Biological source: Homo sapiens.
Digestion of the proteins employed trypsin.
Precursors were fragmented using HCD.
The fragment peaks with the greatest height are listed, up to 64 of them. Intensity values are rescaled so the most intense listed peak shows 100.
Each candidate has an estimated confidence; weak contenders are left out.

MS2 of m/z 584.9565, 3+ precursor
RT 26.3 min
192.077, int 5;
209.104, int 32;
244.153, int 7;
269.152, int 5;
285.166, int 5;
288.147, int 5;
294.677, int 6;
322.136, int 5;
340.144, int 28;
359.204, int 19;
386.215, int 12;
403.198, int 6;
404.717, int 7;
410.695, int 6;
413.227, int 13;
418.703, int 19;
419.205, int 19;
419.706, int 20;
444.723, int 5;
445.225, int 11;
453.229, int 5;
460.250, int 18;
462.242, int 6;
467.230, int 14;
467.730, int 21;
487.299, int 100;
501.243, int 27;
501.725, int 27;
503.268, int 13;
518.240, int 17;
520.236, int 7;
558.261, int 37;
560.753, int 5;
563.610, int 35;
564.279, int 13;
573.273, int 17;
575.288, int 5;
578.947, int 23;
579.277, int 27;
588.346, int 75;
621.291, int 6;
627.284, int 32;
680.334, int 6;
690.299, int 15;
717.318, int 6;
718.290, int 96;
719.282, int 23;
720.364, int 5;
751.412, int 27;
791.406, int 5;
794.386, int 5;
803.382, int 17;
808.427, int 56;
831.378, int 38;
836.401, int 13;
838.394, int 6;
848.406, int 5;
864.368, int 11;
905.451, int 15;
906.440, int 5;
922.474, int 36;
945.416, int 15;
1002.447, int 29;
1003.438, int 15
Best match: RQTN(deam)GC(cam)LNGYTPSRK
Confidence: near certain, 99%
Modified residues: deamidation on N4 and carbamidomethylation on C6; Molecular formula: C71H117N25O25S; Monoisotopic mass: 1751.8373 Da; Bond coverage: 10 of 14; Protein match: Uridine-cytidine kinase 2 (UCK2, Q9BZX2); Protein positions: 236-250; Species: Homo sapiens
Fragment annotation:
y4++ 244.153
b2 285.166
y5++ 294.677
b3 386.215
y7++ 404.717
y8-NH3++ 453.229
y4 487.299
b4 501.243
b9++ 501.725
b5 558.261
parent-H2O+++ 578.947
parent-NH3+++ 579.277
y5 588.346
a6 690.299
b13-NH3++ 717.318
b6 718.290
y6 751.412
y7-NH3 791.406
a7 803.382
y7 808.427
b7 831.378
y8-NH3 905.451
y8 922.474
b8 945.416
b9 1002.447